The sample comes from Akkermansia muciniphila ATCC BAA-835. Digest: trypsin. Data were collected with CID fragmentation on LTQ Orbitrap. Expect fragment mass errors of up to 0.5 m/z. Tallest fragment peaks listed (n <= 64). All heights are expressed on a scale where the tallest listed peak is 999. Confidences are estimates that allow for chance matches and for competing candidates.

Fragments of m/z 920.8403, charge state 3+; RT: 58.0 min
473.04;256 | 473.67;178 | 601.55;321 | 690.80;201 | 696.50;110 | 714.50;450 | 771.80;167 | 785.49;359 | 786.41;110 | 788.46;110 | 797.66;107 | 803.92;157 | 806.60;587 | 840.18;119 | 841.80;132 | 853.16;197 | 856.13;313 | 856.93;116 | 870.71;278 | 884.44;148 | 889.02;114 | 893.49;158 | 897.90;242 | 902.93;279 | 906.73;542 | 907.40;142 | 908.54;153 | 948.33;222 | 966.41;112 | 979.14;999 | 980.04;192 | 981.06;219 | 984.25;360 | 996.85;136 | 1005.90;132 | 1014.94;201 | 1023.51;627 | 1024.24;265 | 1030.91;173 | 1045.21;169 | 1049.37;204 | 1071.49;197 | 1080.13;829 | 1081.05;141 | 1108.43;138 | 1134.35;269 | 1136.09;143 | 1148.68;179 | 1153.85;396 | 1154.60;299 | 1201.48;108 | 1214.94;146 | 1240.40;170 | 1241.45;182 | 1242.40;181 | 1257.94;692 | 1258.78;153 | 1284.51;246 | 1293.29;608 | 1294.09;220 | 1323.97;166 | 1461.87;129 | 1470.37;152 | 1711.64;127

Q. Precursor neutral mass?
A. Neutral mass: 2759.499 Da; formula: (m/z − 1.00728) × 3.

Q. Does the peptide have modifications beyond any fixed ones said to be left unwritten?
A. No, none.

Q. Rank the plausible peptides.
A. ITSLEGGAAALAVSTGAAAVTYAIQNIAR (prob. 85%)

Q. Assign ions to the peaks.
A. b27++ at 1257.94, b19++ at 806.60, b21++ at 906.73, y6 at 714.50, y7 at 785.49, y5 at 601.55, b20++ at 856.13, b23++ at 1024.24, y4 at 473.04, b21-H2O++ at 897.90, y8 at 948.33, y20++ at 981.06, y9 at 1049.37, b14 at 1241.45, y10 at 1148.68, b18++ at 771.80, y28++ at 1323.97, y16++ at 803.92, y18++ at 889.02, b11-H2O at 966.41, y7 isotope at 786.41, b26++ or y11-H2O at 1201.48

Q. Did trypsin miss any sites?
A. No missed cleavages.